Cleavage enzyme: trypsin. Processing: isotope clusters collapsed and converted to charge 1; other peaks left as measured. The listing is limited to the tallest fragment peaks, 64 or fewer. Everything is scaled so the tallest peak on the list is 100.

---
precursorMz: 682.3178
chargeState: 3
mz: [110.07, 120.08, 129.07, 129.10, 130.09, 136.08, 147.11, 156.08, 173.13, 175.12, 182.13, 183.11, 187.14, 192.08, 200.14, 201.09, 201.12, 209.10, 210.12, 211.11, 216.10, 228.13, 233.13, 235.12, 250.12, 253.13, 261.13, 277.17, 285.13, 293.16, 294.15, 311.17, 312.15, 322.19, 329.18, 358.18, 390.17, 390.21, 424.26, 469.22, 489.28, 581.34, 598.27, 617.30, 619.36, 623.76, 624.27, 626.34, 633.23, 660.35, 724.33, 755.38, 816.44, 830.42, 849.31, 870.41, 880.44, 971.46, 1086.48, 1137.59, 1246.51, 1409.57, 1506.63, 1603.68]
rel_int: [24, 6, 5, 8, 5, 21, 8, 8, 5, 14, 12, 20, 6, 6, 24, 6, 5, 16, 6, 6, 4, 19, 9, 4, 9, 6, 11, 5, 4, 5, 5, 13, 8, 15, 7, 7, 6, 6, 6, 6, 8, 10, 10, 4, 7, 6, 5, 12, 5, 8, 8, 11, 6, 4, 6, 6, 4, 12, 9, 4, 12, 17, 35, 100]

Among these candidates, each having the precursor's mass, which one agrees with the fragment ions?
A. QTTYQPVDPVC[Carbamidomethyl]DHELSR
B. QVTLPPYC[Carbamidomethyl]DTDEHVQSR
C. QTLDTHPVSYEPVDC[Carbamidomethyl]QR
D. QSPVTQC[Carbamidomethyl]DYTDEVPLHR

The answer is QVTLPPYC[Carbamidomethyl]DTDEHVQSR, option B. b and y ions matched in the spectrum: 1 for A, 15 for B, 1 for C and 2 for D.

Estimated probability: 0.99
Assignments: 175.12 [y1], 390.21 [y3], 489.28 [y4], 626.34 [y5], 755.38 [y6], 870.41 [y7], 971.46 [y8], 1086.48 [y9], 1246.51 [y10], 623.76 [y10^2], 1409.57 [y11], 1506.63 [y12], 1603.68 [y13], 228.13 [b2], 329.18 [b3], 210.12 [b2-H2O], 211.11 [b2-NH3], 311.17 [b3-H2O], 312.15 [b3-NH3], 424.26 [b4-H2O], 200.14 [a2], 173.13 [int(VT-CO)], 183.11 [int(VT-H2O)], 201.12 [int(VT)], 216.10 [int(QS)], 233.13 [int(PY-CO)], 261.13 [int(PY)], 358.18 [int(PPY)], 633.23 [int(PPYC[Carbamidomethyl]D)], 110.07 [immonium H], 136.08 [immonium Y]